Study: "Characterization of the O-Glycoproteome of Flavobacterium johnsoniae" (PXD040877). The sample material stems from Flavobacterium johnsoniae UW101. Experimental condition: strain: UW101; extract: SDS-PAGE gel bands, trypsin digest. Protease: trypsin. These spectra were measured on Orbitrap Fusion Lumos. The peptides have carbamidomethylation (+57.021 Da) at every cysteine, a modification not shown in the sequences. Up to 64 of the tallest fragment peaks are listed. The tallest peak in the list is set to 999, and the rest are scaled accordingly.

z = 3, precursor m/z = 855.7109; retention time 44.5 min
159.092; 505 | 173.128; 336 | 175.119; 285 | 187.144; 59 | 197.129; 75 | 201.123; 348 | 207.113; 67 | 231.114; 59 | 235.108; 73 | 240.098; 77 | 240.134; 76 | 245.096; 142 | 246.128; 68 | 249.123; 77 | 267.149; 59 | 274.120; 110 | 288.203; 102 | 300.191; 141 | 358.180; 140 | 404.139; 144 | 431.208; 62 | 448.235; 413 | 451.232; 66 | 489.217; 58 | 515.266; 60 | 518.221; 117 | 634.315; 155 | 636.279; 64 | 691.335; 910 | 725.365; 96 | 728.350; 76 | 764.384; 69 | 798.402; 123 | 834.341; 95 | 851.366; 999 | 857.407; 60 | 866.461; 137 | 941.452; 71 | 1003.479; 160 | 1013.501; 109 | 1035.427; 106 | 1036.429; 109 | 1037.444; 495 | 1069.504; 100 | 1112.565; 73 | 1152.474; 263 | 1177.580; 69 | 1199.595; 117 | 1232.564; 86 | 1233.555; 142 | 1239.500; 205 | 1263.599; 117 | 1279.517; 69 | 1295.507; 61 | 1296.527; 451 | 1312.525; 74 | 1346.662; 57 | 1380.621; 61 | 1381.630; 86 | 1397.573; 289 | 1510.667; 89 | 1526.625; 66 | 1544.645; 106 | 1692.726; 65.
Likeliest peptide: EQKPM(+15.99)LMFFTGSDWCGWCIR, probable; EQKPMLM(+15.99)FFTGSDWCGWCIR, unlikely
Chemical formula: C114H165N29O31S4; Precursor mass error: -0.0 ppm; Share of listed intensity explained: 65%; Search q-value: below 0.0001; Source protein: Thioredoxin domain-containing protein (Fjoh_1422, A5FK10); Position in protein: 38-57; Protein's organism: Flavobacterium johnsoniae; Stretches of unproven order: E1-F8
Peak labels (top candidate): y1 +R (175.119), y2 +I (288.203), y3 +C (448.235), y4 +W (634.315), y5 +G (691.335), y6 +C (851.366), y7 +W (1037.444), y8 +D (1152.474), y9 +S (1239.500), y10 +G (1296.527), y11 +T (1397.573), y12 +F (1544.645), y3-NH3 (431.208), y6-NH3 (834.341), y12-H2O (1526.625), b2-H2O (240.098), b6-H2O (725.365), b8-H2O (1003.479), b13-H2O (1510.667), internal FT-H2O (231.114), internal PM(+15.99) (245.096), internal CI-CO (246.128), internal FT (249.123), internal CI (274.120), internal PM(+15.99)L (358.180), internal WCG (404.139), internal PM(+15.99)LM (489.217), imm. W (159.092)